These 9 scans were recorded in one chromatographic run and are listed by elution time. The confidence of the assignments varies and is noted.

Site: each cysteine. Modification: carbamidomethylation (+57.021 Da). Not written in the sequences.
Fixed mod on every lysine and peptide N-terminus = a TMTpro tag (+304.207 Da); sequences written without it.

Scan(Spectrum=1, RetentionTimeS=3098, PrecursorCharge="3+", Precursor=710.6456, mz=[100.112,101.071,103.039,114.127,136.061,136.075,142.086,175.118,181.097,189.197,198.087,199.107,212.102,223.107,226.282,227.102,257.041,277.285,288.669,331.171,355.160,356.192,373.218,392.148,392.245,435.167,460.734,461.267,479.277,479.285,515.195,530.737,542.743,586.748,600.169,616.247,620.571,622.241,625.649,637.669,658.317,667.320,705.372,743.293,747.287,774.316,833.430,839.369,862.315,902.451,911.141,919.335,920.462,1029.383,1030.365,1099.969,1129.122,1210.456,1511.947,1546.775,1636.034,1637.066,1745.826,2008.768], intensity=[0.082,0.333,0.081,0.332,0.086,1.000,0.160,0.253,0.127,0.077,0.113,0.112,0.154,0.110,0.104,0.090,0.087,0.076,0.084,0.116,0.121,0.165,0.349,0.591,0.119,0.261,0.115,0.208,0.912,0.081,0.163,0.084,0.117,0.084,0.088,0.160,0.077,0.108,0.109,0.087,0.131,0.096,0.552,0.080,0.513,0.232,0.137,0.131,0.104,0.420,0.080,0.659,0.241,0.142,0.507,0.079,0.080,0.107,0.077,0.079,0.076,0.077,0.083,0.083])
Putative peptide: SSPEQSYQGDMY[Phospho]PTR (0.99)
Modifications: phosphorylation on Y12 | Calculated monoisotopic mass: 2128.9097 Da | Source protein: G-protein coupled receptor family C group 5 member C (GPRC5C, Q9NQ84) | Neutral mass: 2128.915 Da
Labelled peaks:
y1: 175.118
y3: 373.218
y4: 616.247
y5: 747.287
y6: 862.315
y7: 919.335
y9: 1210.456
b1: 392.245
b2: 479.277
b4: 705.372
b5: 833.430
b6: 920.462
y3-NH3: 356.192
y8-H2O: 1029.383
y8-NH3: 1030.365
y8-H2O++: 515.195
b2-H2O: 461.267
b6-H2O: 902.451
int PT-H2O: 181.097
int PT: 199.107
int PE: 227.102
int PEQ: 355.160
Imm-Q: 101.071
Imm-Y: 136.075

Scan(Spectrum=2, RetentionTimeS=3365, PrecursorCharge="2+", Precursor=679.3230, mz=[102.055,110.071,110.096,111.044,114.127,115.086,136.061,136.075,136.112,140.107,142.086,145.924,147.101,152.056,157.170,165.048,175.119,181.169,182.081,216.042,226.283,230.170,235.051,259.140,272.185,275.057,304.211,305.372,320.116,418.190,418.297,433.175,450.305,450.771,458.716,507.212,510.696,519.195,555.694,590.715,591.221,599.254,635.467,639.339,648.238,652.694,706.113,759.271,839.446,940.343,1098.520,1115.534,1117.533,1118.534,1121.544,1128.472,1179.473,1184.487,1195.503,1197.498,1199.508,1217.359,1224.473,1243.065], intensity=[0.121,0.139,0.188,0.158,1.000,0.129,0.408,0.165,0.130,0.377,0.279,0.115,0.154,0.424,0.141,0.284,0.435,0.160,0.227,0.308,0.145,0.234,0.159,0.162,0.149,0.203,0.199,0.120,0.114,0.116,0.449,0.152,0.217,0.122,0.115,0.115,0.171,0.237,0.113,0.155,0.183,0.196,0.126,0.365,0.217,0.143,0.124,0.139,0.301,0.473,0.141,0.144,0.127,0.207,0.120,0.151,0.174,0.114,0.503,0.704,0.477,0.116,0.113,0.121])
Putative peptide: LYEEY[Phospho]TR (0.95)
Modifications: phosphorylation on Y5 | Calculated monoisotopic mass: 1356.6287 Da | Neutral mass: 1356.631 Da
Labelled peaks:
y1: 175.119
y3: 519.195
y4: 648.238
y6: 940.343
b1: 418.297
b4: 839.446
y2-NH3: 259.140
y5-H2O: 759.271
Imm-E: 102.055
Imm-Y: 136.075
Imm-Y(ph): 216.042

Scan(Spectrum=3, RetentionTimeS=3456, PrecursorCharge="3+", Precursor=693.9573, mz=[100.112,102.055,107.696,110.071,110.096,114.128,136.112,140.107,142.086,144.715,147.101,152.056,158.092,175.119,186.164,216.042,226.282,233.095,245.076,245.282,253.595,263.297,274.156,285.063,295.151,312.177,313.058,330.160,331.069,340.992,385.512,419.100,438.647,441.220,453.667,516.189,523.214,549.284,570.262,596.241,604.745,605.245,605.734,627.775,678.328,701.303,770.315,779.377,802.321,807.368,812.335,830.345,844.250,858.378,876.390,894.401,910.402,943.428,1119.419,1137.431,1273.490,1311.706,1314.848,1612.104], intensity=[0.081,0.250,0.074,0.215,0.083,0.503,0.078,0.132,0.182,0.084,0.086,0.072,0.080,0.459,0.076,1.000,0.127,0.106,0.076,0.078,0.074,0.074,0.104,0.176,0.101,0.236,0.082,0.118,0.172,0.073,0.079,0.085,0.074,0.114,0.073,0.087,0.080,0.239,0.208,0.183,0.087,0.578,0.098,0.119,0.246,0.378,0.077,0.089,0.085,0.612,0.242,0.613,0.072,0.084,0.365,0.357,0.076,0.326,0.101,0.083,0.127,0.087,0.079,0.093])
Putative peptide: EDEESY[Phospho]IEMEEHR (0.99)
Modifications: phosphorylation on Y6 | Calculated monoisotopic mass: 2078.8465 Da | Source protein: GRB2-associated-binding protein 3 (GAB3, Q8WWW8) | Neutral mass: 2078.850 Da
Labelled peaks:
y1: 175.119
y2: 312.177
y3: 441.220
y4: 570.262
y5: 701.303
y6: 830.345
y7: 943.428
y9: 1273.490
b2: 549.284
b3: 678.328
b4: 807.368
b5: 894.401
b6: 1137.431
y1-NH3: 158.092
y2-NH3: 295.151
y6-H2O: 812.335
b5-H2O: 876.390
b6-H2O: 1119.419
a4: 779.377
int DE: 245.076
int SY[Phospho]-H2O: 313.058
int SY[Phospho]: 331.069
Imm-E: 102.055
Imm-H: 110.071
Imm-Y(ph): 216.042

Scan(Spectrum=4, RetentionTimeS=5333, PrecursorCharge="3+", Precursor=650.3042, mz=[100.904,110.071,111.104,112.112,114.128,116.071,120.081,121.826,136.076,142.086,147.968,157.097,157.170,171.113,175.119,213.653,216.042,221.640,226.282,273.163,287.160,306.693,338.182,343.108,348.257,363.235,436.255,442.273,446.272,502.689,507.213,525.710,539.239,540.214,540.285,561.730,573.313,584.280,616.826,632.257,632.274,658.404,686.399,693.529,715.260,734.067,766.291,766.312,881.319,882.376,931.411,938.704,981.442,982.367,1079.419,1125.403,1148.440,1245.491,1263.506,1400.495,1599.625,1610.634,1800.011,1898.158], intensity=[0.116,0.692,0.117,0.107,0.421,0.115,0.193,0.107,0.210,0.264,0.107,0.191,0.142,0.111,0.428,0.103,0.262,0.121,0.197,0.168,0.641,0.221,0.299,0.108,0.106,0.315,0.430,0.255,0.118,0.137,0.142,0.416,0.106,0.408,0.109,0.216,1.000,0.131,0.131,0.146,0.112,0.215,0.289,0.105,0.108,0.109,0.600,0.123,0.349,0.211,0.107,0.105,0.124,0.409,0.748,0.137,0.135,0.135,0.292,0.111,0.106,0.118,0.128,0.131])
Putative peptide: MHLPSPTDSNFY[Phospho]R (0.99)
Modifications: phosphorylation on Y12 | Calculated monoisotopic mass: 1947.8875 Da | Source protein: Epidermal growth factor receptor (EGFR, P00533) | Neutral mass: 1947.891 Da
Labelled peaks:
y1: 175.119
y5: 766.291
y6: 881.319
y7: 982.367
y8: 1079.419
y8++: 540.214
y10: 1263.506
y10++: 632.257
b1: 436.255
b2: 573.313
b2++: 287.160
b3: 686.399
y9-H2O: 1148.440
y10-H2O: 1245.491
a3: 658.404
Imm-H: 110.071
Imm-F: 120.081
Imm-Y: 136.076
Imm-Y(ph): 216.042

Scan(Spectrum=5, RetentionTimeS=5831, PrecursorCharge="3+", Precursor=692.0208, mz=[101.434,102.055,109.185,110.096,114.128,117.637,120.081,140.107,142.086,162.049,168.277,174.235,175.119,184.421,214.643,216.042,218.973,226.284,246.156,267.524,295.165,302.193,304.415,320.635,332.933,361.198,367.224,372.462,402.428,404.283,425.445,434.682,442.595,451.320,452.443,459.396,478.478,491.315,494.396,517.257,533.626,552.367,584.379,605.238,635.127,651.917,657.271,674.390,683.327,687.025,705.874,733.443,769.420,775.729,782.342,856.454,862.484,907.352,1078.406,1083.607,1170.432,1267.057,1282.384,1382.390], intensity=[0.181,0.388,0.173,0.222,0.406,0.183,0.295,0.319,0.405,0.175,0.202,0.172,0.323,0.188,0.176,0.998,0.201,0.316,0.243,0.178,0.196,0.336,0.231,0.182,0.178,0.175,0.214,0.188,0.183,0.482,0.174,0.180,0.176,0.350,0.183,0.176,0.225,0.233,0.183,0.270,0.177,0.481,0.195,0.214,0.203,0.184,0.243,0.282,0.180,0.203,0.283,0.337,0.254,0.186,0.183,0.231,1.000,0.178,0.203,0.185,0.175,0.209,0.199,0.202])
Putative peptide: VSLEEIY[Phospho]SGCTK (0.98)
Modifications: phosphorylation on Y7 | Calculated monoisotopic mass: 2073.0351 Da | Neutral mass: 2073.041 Da
Labelled peaks:
y1: 451.320
y2: 552.367
y4: 769.420
y5: 856.454
b1: 404.283
b2: 491.315
b4: 733.443
b5: 862.484
Imm-E: 102.055
Imm-Y(ph): 216.042

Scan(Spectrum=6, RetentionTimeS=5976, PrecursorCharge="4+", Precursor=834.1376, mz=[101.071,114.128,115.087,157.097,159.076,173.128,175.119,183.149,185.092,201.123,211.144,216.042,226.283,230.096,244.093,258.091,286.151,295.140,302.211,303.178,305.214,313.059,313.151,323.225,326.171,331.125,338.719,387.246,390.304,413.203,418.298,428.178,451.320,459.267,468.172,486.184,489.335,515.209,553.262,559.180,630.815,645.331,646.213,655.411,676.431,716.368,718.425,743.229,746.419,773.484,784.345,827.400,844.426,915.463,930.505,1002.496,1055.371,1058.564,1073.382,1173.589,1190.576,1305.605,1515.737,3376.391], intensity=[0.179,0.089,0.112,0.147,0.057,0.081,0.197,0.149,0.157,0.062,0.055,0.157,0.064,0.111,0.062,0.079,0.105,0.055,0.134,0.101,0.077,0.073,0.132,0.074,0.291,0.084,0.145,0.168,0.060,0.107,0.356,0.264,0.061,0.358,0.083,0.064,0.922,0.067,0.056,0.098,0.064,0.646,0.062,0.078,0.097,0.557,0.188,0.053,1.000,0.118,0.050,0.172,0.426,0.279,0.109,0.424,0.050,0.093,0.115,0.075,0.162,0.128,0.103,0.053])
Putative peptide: IAPCPSQDSLY[Phospho]SDPLDSTSAQAGEGVQR (0.80); IAPCPSQDSLYS[Phospho]DPLDSTSAQAGEGVQR (0.15)
The peaks do not settle the modification site.
Source protein: Docking protein 1 (DOK1, Q99704) | Neutral mass: 3332.521 Da
Labelled peaks for the first candidate:
y1: 175.119
y2: 303.178
y4: 459.267
y6: 645.331
y7: 716.368
y8: 844.426
y9: 915.463
y10: 1002.496
y12: 1190.576
y13: 1305.605
y15: 1515.737
b1: 418.298
b2: 489.335
b4: 746.419
b6: 930.505
b7: 1058.564
b8: 1173.589
y2-NH3: 286.151
y8-NH3: 827.400
a1: 390.304
a4: 718.425
int GV: 157.097
int SA: 159.076
int SL-CO: 173.128
int PL-CO: 183.149
int PS: 185.092
int SL: 201.123
int PL: 211.144
int PC-CO: 230.096
int QD: 244.093
int PC: 258.091
int PSQ-H2O: 295.140
int PSQ: 313.151
int DPL: 326.171
int SQD: 331.125
int SDPL: 413.203
int PSQD: 428.178
int PSQDS: 515.209
int DSLY[Phospho]: 559.180
Imm-Q: 101.071
Imm-Y(ph): 216.042
cleaved tag: 305.214

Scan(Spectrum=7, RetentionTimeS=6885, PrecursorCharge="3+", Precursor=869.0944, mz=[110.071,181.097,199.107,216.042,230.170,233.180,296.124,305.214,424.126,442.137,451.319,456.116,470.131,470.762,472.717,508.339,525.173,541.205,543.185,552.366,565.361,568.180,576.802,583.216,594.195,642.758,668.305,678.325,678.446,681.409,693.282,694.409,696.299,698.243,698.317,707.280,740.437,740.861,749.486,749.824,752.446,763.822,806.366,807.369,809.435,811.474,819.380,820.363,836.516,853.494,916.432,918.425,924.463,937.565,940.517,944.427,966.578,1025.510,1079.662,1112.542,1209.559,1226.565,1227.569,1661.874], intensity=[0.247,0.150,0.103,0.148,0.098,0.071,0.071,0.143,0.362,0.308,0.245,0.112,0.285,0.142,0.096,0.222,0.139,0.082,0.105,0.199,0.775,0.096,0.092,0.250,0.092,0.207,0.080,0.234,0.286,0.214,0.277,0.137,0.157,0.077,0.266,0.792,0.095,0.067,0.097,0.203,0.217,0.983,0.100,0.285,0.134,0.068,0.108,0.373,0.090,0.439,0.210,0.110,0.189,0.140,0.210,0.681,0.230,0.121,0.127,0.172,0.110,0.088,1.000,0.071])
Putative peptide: FLEDDTSDPTY[Phospho]TSALGGK (0.90); FLEDDTSDPT[Phospho]YTSALGGK (0.05)
The peaks do not settle the modification site.
Modifications: phosphorylation on Y11 | Calculated monoisotopic mass: 2604.2493 Da | Source protein: Ephrin type-B receptor 2 (EPHB2, P29323) | Neutral mass: 2604.261 Da
Labelled peaks for the first candidate:
y1: 451.319
y2: 508.339
y4: 678.446
y5: 749.486
y6: 836.516
y7: 937.565
b2: 565.361
b3: 694.409
b4: 809.435
b5: 924.463
b6: 1025.510
b7: 1112.542
b8: 1227.569
b8-H2O: 1209.559
int PTY[Phospho]-H2O: 424.126
int PTY[Phospho]: 442.137
int PTY[Phospho]T: 543.185
Imm-Y(ph): 216.042
cleaved tag: 305.214

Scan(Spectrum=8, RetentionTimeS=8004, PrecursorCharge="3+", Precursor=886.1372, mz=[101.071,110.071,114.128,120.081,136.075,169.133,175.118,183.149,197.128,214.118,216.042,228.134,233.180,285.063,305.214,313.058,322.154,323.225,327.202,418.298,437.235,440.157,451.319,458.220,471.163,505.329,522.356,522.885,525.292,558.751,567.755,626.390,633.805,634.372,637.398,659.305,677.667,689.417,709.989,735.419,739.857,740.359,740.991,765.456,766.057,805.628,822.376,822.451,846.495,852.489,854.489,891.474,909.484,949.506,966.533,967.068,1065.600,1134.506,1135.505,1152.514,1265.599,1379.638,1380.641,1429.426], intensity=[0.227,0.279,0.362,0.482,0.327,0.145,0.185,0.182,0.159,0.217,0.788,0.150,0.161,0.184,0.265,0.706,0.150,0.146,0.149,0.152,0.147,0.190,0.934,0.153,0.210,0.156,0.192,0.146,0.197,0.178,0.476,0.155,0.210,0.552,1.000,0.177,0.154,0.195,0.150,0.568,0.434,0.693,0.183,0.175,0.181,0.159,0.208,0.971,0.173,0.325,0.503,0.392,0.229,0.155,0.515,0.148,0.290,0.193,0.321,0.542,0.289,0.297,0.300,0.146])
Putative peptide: SLETSSY[Phospho]LNVLVNSQWK (0.99)
Modifications: phosphorylation on Y7 | Calculated monoisotopic mass: 2655.3806 Da | Source protein: Actin filament-associated protein 1-like 2 (AFAP1L2, Q8N4X5) | Neutral mass: 2655.390 Da
Labelled peaks:
y1: 451.319
y2: 637.398
y3: 765.456
y4: 852.489
y5: 966.533
y6: 1065.600
b2: 505.329
b3: 634.372
b4: 735.419
b5: 822.451
b6: 909.484
b7: 1152.514
b8: 1265.599
b9: 1379.638
y5-NH3: 949.506
b6-H2O: 891.474
b7-H2O: 1134.506
int NV: 214.118
int LN: 228.134
int LNV: 327.202
int Y[Phospho]LN: 471.163
Imm-Q: 101.071
Imm-Y: 136.075
Imm-Y(ph): 216.042
cleaved tag: 305.214
b9 iso1: 1380.641

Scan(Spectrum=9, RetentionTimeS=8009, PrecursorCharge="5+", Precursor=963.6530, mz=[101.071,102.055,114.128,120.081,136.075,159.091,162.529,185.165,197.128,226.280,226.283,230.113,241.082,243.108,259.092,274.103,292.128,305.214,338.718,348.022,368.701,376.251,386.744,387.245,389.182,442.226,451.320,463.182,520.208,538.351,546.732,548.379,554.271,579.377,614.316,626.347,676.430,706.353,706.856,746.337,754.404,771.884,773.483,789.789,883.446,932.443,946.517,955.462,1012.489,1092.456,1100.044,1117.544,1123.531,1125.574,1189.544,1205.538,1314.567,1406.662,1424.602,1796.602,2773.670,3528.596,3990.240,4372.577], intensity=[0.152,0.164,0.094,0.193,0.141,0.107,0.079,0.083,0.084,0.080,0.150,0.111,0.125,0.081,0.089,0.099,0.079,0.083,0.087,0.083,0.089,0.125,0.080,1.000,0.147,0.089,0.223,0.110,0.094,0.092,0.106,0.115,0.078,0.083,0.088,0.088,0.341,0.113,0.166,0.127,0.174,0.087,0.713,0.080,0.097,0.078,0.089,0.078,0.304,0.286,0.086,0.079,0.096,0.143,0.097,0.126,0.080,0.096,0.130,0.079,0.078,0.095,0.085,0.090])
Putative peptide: AYSQEEITQGFEETGDTLY[Phospho]APY[Phospho]STHFQLQNQPPQK (0.50); AYSQEEITQGFEETGDTLYAPY[Phospho]ST[Phospho]HFQLQNQPPQK (0.05)
The peaks do not settle the modification site.
Neutral mass: 4813.229 Da
Labelled peaks for the first candidate:
y1: 451.320
y2: 579.377
y3: 676.430
y3++: 338.718
y4: 773.483
y4++: 387.245
b1: 376.251
b3: 626.347
b4: 754.404
b5: 883.446
b6: 1012.489
b7: 1125.574
int TQ: 230.113
int EE-H2O: 241.082
int QN: 243.108
int EE: 259.092
int TGD: 274.103
int GFEE: 463.182
Imm-Q: 101.071
Imm-E: 102.055
Imm-F: 120.081
Imm-Y: 136.075
cleaved tag: 305.214

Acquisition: Species: Homo sapiens. Tyrosine phosphoproteome profiling of tyrosine kinase-driven non-small cell lung cancer cell lines that are tolerant or sensitive to genotype-matched kinase inhibitors (MET, ALK, EGFR), comparing basal and inhibitor-treated phosphotyrosine signaling. Each run is one TMTpro multiplex combining several cell lines and treatment conditions for one driver kinase. Urea lysis, reduction/alkylation, trypsin digestion, C18 desalting, TMTpro labelling and pooling, anti-phosphotyrosine (4G10, PT-66) immunoprecipitation plus Fe-NTA enrichment; 140-min C18 nanoLC gradient, DDA on Orbitrap Exploris 480. Sample details: material: cultured cancer cells; medium: RPMI-1640 with 10% FBS; extract: phosphotyrosine peptide immunoprecipitation then Fe-NTA enrichment. The proteins underwent trypsin digestion. Setup: Orbitrap Exploris 480, HCD.